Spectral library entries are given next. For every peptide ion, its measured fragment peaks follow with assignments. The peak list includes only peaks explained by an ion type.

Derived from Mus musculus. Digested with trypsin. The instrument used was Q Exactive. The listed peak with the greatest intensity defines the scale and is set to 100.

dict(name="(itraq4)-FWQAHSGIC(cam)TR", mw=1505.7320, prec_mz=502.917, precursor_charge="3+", mzs=np.array([110.07, 120.08, 133.04, 145.11, 158.09, 159.09, 175.12, 292.18, 406.70, 419.17, 436.20, 478.26, 578.32, 606.31, 677.35, 693.34, 830.39]), intensities=np.array([100, 19, 13, 58, 18, 10, 77, 20, 10, 12, 12, 12, 9, 69, 26, 80, 14]), assignment=["imm. H", "imm. F", "imm. C(cam)", "intact tag", "y1-NH3", "imm. W", "y1", "b1", "y7-H2O^2", "y3-NH3", "y3", "b2", "a3", "b3", "b4", "y6", "y7"])
Confidence in the match: 99%